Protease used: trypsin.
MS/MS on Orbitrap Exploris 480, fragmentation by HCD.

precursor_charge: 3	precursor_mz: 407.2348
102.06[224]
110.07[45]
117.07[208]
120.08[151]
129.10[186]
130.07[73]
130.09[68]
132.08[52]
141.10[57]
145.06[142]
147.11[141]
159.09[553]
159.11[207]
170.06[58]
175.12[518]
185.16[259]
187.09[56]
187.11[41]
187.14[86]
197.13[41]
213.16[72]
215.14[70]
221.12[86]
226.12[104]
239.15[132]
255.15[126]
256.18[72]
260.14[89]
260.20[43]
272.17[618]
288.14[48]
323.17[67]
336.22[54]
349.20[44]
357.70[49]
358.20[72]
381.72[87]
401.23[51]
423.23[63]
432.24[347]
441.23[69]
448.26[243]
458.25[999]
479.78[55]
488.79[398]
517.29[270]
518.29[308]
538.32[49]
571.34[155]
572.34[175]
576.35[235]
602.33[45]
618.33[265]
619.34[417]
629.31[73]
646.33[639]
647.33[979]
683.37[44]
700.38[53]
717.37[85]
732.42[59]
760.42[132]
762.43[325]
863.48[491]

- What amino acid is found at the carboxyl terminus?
  K = lysine.

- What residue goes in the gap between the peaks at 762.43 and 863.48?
  The gap amounts to 101.05; the matching residue is threonine (T) at residue mass 101.05.

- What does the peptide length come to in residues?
  11 residues.

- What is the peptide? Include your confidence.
  GSVITWKGMLK, probability 99%

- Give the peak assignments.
  117.07 -> a2, 129.10 -> y1-H2O, 130.09 -> y1-NH3, 145.06 -> b2, 147.11 -> y1, 159.09 -> Imm-W, 226.12 -> b3-H2O, 260.20 -> y2, 381.72 -> y6++, 401.23 -> parent-H2O+++, 432.24 -> y7++, 448.26 -> y4, 479.78 -> y8-H2O++, 488.79 -> y8++, 538.32 -> y9++, 576.35 -> y5, 762.43 -> y6, 863.48 -> y7
Apparently also in the isolation window: VRFNEIWPR, charge 3, m/z 406.23; its peaks: 175.12 -> y1, 256.18 -> b2, 272.17 -> y2, 458.25 -> y3, 517.29 -> b4, 571.34 -> y4, 646.33 -> b5, 700.38 -> y5